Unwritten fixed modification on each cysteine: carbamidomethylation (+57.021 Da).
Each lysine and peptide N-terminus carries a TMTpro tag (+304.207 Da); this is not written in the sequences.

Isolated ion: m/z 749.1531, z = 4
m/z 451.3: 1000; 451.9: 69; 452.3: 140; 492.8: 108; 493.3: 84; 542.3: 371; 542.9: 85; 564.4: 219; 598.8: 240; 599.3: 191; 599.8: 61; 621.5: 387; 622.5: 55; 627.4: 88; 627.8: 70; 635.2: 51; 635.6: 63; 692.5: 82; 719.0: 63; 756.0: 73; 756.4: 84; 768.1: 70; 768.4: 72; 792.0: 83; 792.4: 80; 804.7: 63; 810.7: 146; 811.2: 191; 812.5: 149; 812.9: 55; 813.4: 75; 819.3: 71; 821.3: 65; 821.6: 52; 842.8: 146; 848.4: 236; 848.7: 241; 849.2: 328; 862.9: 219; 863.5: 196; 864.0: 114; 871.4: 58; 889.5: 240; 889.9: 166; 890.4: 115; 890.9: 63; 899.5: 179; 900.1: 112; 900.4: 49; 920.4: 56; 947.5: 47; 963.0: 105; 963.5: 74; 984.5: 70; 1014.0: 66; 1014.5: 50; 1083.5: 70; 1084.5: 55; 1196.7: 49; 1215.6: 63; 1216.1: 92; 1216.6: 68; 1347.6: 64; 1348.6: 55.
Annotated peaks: 451.3 [y1]; 542.3 [b8^2]; 564.4 [y2]; 621.5 [y3]; 622.5 [y3 isotope]; 635.6 [y9^2]; 692.5 [y4 or b5]; 756.4 [b12^2]; 812.5 [b13^2]; 862.9 [b14^2]; 889.5 [b15-H2O^2]; 899.5 [y14^2]; 963.0 [b16^2]; 984.5 [b7]; 1083.5 [b8]; 1084.5 [b8 isotope]; 1196.7 [b9]; 1215.6 [b21^2]
Proposed peptides:
- TAGASEYVLGQELTAETFEAGIK (high, 99%)
PTMs: only the fixed ones
Calculated mass: 2992.5890 Da
Mass error: -1.9 ppm
Matched intensity: 42%
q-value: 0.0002
Source protein: Large ribosomal subunit protein uL3 (rplC, A0A291QEC9)
Location: 88-110
Taxon: Streptomyces formicae
Neutral mass: 2992.583 Da

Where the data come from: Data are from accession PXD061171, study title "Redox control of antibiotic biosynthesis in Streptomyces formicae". The sample was obtained from Streptomyces formicae. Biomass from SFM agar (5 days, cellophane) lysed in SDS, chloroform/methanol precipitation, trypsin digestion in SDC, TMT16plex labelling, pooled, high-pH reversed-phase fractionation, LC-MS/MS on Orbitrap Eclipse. Proteins were proteolysed with trypsin. Run on Orbitrap Eclipse, fragmented with CID. The fragment scans are low resolution (about ±0.5 m/z).